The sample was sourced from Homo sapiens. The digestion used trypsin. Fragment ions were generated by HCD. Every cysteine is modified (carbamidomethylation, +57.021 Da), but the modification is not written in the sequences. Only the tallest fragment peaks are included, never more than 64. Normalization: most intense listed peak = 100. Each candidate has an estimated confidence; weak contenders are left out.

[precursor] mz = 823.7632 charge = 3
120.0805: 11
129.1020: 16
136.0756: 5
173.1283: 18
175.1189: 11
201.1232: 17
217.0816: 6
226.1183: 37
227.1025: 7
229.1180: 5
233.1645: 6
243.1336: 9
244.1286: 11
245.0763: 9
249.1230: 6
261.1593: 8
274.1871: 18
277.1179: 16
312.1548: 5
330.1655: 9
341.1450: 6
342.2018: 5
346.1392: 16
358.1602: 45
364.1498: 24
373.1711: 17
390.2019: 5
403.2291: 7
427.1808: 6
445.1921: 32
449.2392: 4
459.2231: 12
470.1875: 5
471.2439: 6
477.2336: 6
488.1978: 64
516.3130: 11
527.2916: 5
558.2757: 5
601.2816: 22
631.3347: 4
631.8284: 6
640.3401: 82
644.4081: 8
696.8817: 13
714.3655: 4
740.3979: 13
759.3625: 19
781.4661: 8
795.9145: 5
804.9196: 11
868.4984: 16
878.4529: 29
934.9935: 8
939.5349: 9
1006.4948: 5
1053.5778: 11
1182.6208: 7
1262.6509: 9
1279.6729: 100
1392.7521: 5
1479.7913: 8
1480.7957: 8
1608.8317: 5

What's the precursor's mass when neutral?
Subtract 1.00728 from the m/z and multiply the result by 3: 2468.268 Da.

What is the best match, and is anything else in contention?
[+43.0058]-SLEDLIFESLPENASHKLEVR
Reliability: 0.99
Other contenders: none close

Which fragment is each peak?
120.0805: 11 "immonium F"
129.1020: 16 "?"
136.0756: 5 "?"
173.1283: 18 "int. SL-28"
175.1189: 11 "y_1"
201.1232: 17 "int. SL"
217.0816: 6 "int. ES"
226.1183: 37 "b_2-18"
227.1025: 7 "int. PE"
229.1180: 5 "int. DL"
233.1645: 6 "int. IF-28"
243.1336: 9 "int. LE"
244.1286: 11 "b_2"
245.0763: 9 "int. ED"
249.1230: 6 "int. FE-28"
261.1593: 8 "int. IF"
274.1871: 18 "y_2"
277.1179: 16 "int. FE"
312.1548: 5 "int. ESL-18"
330.1655: 9 "int. ESL"
341.1450: 6 "int. PEN"
342.2018: 5 "int. DLI"
346.1392: 16 "int. FES-18"
358.1602: 45 "int. LED"
364.1498: 24 "int. FES"
373.1711: 17 "b_3"
390.2019: 5 "int. IFE"
403.2291: 7 "y_3"
427.1808: 6 "?"
445.1921: 32 "?"
449.2392: 4 "?"
459.2231: 12 "?"
470.1875: 5 "b_4-18"
471.2439: 6 "int. LEDL"
477.2336: 6 "int. IFES"
488.1978: 64 "b_4"
516.3130: 11 "y_4"
527.2916: 5 "y_9^2+"
558.2757: 5 "?"
601.2816: 22 "b_5"
631.3347: 4 "y_11-18^2+"
631.8284: 6 "y_11-17^2+"
640.3401: 82 "y_11^2+"
644.4081: 8 "y_5"
696.8817: 13 "y_12^2+"
714.3655: 4 "b_6"
740.3979: 13 "y_13^2+"
759.3625: 19 "?"
781.4661: 8 "y_6"
795.9145: 5 "y_14-18^2+"
804.9196: 11 "y_14^2+"
868.4984: 16 "y_7"
878.4529: 29 "y_15^2+"
934.9935: 8 "y_16^2+"
939.5349: 9 "y_8"
1006.4948: 5 "?"
1053.5778: 11 "y_9"
1182.6208: 7 "y_10"
1262.6509: 9 "y_11-17"
1279.6729: 100 "y_11"
1392.7521: 5 "y_12"
1479.7913: 8 "y_13"
1480.7957: 8 "y_13 isotope"
1608.8317: 5 "y_14"